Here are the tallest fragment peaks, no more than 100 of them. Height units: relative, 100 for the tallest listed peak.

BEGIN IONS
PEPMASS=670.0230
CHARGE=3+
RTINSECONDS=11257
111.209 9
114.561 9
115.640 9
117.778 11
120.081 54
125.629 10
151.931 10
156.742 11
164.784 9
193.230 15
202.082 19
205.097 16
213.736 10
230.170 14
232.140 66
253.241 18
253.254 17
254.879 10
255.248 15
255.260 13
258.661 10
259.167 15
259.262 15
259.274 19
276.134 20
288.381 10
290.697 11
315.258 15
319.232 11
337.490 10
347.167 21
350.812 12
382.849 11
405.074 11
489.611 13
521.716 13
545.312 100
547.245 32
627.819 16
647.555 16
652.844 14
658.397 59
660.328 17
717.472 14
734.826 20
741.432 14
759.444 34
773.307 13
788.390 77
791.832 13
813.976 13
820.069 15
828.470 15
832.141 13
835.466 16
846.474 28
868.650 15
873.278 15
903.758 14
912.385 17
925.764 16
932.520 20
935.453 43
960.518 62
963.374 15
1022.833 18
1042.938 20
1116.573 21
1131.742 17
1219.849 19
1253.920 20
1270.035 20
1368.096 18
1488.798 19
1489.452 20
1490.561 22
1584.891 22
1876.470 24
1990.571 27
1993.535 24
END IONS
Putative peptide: (+229.16)-LSDLTSNLFGALAEN(+0.98)GR (very high, 99%)
Monoisotopic mass: 2007.0476 Da
Precursor mass error: -0.2 ppm
Intensity explained: 43%
Backbone bonds with an ion: 11 of 16
Source protein: Oligomycin sensitivity conferral protein (MGAL_10B052237, A0A8B6F8A8)
Taxon: Mytilus galloprovincialis
Observed mass: 2007.047 Da
Identified fragments: b(3) 545.312, y(8) 788.390, y(2) 232.140, b(7) 960.518, b(4) 658.397, imm. F 120.081, y(9) 935.453, b(5) 759.444, y(5) 547.245, b(6) 846.474, y(3) 347.167, internal FGA 276.134, a(7) 932.520, y(6) 660.328, b(6)-H2O 828.470, a(1) 315.258, cleaved tag 230.170, b(5)-H2O 741.432

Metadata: The analysed material came from Mytilus galloprovincialis. Sample details: material: oocytes; multiplexed conditions: seawater control, DMSO 1.5 M, ethylene glycol 1.5 M, each cryoprotectant with flash freezing or monitored slow freezing; fraction: 6. Peptides were produced with trypsin as the protease. Instrument = LTQ Orbitrap Elite.